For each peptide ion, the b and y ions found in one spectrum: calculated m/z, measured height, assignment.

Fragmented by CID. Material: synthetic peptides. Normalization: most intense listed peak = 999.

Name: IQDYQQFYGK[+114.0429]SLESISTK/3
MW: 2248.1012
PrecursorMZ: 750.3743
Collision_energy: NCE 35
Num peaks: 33
224.642 20 y4^2
242.150 60 b2
335.193 70 y3
357.177 40 b3
448.277 20 y4
520.240 30 b4
535.309 110 y5
553.806 60 y9^2
582.317 130 y10^2
648.299 50 b5
664.351 330 y6
693.328 70 b10^2
737.383 130 y12^2
776.357 50 b6
777.435 110 y7
793.386 80 b12^2
801.412 100 y13^2
857.907 80 b13^2
864.467 200 y8
865.441 140 y14^2
901.423 20 b14^2
923.426 70 b7
946.973 260 y15^2
1001.481 10 b16^2
1004.487 999 y16^2
1052.005 30 b17^2
1068.516 140 y17^2
1086.489 50 b8
1106.605 20 y9
1143.510 20 b9
1163.627 50 y10
1326.690 20 y11
1473.758 20 y12

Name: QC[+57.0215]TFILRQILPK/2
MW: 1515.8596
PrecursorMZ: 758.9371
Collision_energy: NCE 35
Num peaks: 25
244.166 270 y2
289.096 10 b2
357.250 80 y3
390.144 10 b3
460.245 20 b7^2
470.334 10 y4
524.274 60 b8^2
537.213 10 b4
564.369 20 y9^2
580.816 80 b9^2
598.392 20 y5
614.892 40 y10^2
637.358 90 b10^2
650.297 20 b5
685.884 60 b11^2
694.908 80 y11^2
867.577 80 y7
919.482 30 b7
980.661 30 y8
1047.540 30 b8
1127.730 20 y9
1160.625 160 b9
1228.778 40 y10
1273.708 999 b10
1388.808 20 y11

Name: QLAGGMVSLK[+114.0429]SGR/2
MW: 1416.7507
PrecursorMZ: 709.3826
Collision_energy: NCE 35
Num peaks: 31
232.140 90 y2
242.150 50 b2
313.187 110 b3
319.172 410 y3
370.208 30 b4
381.217 10 y6^2
427.230 30 b5
430.751 40 y7^2
496.271 20 y8^2
524.782 140 y9^2
550.300 10 b10^2
553.293 100 y10^2
558.270 160 b6
561.310 719 y4
588.811 330 y11^2
622.327 20 b12^2
645.353 230 y12^2
657.339 200 b7
674.394 340 y5
744.371 100 b8
761.426 999 y6
857.455 60 b9
860.495 509 y7
991.535 80 y8
1048.557 80 y9
1099.593 100 b10
1105.578 160 y10
1176.615 290 y11
1186.625 20 b11
1243.646 50 b12
1289.699 50 y12

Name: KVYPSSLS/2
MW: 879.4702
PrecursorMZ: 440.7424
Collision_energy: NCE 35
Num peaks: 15
219.134 50 y2
228.171 70 b2
288.163 20 b5^2
306.166 20 y3
331.679 30 b6^2
388.221 370 b7^2
391.234 799 b3
393.198 40 y4
488.287 40 b4
490.251 999 y5
575.319 60 b5
653.314 150 y6
662.351 280 b6
752.383 40 y7
775.435 899 b7

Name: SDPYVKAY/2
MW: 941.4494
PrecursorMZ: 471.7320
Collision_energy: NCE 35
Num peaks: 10
182.081 20 y1
203.066 50 b2
370.703 999 y6^2
381.213 20 y3
463.182 10 b4
480.282 10 y4
562.251 10 b5
643.345 10 y5
740.398 130 y6
761.383 20 b7

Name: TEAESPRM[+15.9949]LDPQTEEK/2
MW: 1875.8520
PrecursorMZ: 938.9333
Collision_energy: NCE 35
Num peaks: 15
506.246 33 y4
723.848 55 y12^2
731.357 999 y6
801.359 22 b14^2
823.888 121 y14^2
846.384 22 y7
865.881 22 b15^2
1031.483 33 b9
1146.510 955 b10
1359.657 22 y11
1371.621 44 b12
1446.689 11 y12
1472.669 11 b13
1601.711 66 b14
1730.754 22 b15

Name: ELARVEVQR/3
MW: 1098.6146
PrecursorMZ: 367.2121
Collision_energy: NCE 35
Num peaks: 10
175.119 40 y1
201.627 160 y3^2
266.148 20 y4^2
303.178 250 y2
315.682 80 y5^2
393.733 330 y6^2
402.246 999 y3
429.251 110 y7^2
531.289 120 y4
630.357 50 y5

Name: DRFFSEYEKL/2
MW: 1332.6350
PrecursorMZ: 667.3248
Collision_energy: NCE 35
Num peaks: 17
260.197 120 y2
272.135 20 b2
389.239 30 y3
419.204 10 b3
537.730 20 b8^2
552.303 100 y4
566.272 100 b4
601.777 50 b9^2
609.811 619 y9^2
653.304 40 b5
768.377 40 y6
782.347 330 b6
915.446 10 y7
945.410 340 b7
1062.514 30 y8
1074.453 999 b8
1202.548 70 b9

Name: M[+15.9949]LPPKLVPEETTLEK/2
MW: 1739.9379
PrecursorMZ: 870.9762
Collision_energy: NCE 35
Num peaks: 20
591.335 20 y5
643.864 40 y11^2
676.860 10 b12^2
692.390 20 y12^2
696.411 20 b6
720.377 20 y6
733.402 10 b13^2
740.917 999 y13^2
795.480 70 b7
797.459 40 y14^2
849.420 110 y7
946.473 150 y8
1021.575 20 b9
1045.541 70 y9
1150.618 20 b10
1158.625 60 y10
1383.773 50 y12
1465.797 20 b13
1480.826 70 y13
1594.840 20 b14

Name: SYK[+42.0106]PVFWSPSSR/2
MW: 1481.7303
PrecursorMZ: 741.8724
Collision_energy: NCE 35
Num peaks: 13
421.208 320 b3
446.236 90 y4
531.772 10 y9^2
533.268 200 y5
617.329 400 b5
719.347 140 y6
764.398 70 b6
866.416 120 y7
950.477 160 b7
965.484 10 y8
1037.509 70 b8
1062.537 999 y9
1232.642 20 y10

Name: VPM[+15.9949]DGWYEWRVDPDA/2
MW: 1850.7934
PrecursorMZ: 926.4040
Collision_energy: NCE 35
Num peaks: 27
302.135 160 y3
417.162 50 y4
459.191 70 b4
516.230 20 y5
575.762 10 y9^2
668.793 40 b10^2
672.331 130 y6
702.292 90 b6
718.327 30 b11^2
754.826 10 y12^2
775.840 999 b12^2
824.367 30 b13^2
828.343 40 y13^2
858.410 290 y7
865.355 90 b7
876.870 659 y14^2
881.880 320 b14^2
987.453 200 y8
994.398 110 b8
1150.516 300 y9
1180.477 70 b9
1336.578 120 b10
1393.617 180 y11
1435.646 80 b11
1508.644 70 y12
1550.673 380 b12
1655.679 40 y13